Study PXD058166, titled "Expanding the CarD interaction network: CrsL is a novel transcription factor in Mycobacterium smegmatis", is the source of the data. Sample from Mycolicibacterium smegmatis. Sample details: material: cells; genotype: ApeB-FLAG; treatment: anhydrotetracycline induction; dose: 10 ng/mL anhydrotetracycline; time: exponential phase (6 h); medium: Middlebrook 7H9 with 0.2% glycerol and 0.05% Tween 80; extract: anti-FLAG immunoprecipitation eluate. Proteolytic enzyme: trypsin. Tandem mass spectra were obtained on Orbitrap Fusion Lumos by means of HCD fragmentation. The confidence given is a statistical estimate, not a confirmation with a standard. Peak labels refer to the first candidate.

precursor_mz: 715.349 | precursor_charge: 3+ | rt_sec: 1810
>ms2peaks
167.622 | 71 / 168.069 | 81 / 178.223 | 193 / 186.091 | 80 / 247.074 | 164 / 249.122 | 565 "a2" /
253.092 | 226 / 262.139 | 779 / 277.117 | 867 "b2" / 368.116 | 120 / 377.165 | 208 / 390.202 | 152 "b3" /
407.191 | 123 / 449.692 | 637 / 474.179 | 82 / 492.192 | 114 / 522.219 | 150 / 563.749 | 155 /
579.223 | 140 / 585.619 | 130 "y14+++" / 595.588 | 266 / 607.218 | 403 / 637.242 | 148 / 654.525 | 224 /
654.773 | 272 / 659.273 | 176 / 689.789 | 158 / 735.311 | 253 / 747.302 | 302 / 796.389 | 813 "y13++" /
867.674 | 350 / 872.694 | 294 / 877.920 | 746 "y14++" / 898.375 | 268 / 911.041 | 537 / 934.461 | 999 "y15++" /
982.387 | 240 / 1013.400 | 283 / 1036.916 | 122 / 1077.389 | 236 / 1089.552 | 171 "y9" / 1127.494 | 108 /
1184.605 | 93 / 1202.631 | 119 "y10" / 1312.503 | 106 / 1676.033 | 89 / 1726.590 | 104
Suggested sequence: FELYC(cam)TQIAEKEEAERK 90%
PTMs: carbamidomethylation on C5
Chemical formula: C93H146N24O32S
Monoisotopic mass: 2143.0256 Da
Share of listed intensity explained: 35%
Protein match: Fatty acid synthase (MSMEI_4637, I7GCU8)
Taxon: Mycolicibacterium smegmatis
Neutral mass: 2143.025 Da
Residues whose order the peaks leave open: F1-E2, C5-Q7, A9-K17